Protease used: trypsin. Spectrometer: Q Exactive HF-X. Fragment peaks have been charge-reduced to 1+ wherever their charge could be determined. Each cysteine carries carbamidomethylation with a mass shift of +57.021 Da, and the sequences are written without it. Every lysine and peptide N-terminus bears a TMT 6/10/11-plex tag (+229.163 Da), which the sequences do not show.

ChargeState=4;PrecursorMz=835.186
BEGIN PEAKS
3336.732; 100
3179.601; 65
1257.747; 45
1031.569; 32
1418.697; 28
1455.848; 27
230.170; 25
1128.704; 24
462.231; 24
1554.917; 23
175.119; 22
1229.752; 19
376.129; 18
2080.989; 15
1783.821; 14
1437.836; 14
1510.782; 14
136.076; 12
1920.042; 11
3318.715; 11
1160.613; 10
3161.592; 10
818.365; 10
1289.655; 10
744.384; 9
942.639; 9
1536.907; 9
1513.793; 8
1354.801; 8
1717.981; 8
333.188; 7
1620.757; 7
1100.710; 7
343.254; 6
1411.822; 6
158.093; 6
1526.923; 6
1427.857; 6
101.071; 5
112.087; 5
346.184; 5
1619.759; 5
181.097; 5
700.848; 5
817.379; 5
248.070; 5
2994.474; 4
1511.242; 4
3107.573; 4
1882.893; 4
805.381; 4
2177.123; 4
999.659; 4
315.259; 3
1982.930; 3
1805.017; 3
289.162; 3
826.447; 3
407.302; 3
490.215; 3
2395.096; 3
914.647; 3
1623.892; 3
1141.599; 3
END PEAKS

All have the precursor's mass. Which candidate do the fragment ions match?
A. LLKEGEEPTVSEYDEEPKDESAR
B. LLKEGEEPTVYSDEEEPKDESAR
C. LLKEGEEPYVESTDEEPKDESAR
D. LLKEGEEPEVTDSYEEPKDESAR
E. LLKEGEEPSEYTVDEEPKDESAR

B (LLKEGEEPTVYSDEEEPKDESAR).

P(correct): 0.99
Peak labels:
- imm. R-NH3, 112.087
- imm. Y, 136.076
- y1-NH3, 158.093
- y1, 175.119
- intact tag, 230.170
- a1, 315.259
- y3, 333.188
- b1, 343.254
- b3^2+, 407.302
- y4, 462.231
- y10-H2O^2+, 700.848
- a4, 914.647
- b4, 942.639
- b5, 999.659
- y7, 1031.569
- a6, 1100.710
- b6, 1128.704
- y8, 1160.613
- a7, 1229.752
- b7, 1257.747
- y9, 1289.655
- b8, 1354.801
- y10, 1418.697
- a9, 1427.857
- b9-H2O, 1437.836
- b9, 1455.848
- a10, 1526.923
- b10-H2O, 1536.907
- b10, 1554.917
- y12, 1620.757
- b11, 1717.981
- y13, 1783.821
- b12, 1805.017
- y14, 1882.893
- b13, 1920.042
- y16, 2080.989